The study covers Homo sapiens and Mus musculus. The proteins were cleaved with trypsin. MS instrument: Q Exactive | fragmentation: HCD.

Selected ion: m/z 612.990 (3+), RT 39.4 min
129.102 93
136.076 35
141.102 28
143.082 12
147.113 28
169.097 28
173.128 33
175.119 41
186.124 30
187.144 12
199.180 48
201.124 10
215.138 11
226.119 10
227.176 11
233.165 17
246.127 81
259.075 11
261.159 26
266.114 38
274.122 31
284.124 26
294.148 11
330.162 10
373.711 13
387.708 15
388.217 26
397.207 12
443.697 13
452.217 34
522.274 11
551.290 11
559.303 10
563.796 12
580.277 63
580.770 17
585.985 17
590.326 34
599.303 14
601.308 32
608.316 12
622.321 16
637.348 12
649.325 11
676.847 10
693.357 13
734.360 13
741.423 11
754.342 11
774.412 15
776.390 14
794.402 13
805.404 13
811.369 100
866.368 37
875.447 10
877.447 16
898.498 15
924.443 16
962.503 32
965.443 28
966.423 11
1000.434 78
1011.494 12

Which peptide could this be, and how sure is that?
  C(cam)IIHLHTPATAAVSAM(ox)K, secure, 99%

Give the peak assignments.
129.10 = y1-H2O | 147.11 = y1 | 246.13 = a2 | 274.12 = b2 | 294.15 = y2 | 387.71 = b6^2 | 388.22 = y4-CH4SO | 452.22 = y4 | 522.27 = b9^2 | 551.29 = y5 | 563.80 = b10-H2O^2 | 599.30 = b11-H2O^2 | 608.32 = b11^2 | 622.32 = y6 | 637.35 = b5 | 693.36 = y7 | 774.41 = b6 | 776.39 = y8-H2O | 794.40 = y8 | 875.45 = b7 | 898.50 = y10-CH4SO | 962.50 = y10

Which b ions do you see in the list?
b2, b5, b6, b7, b9 and b11.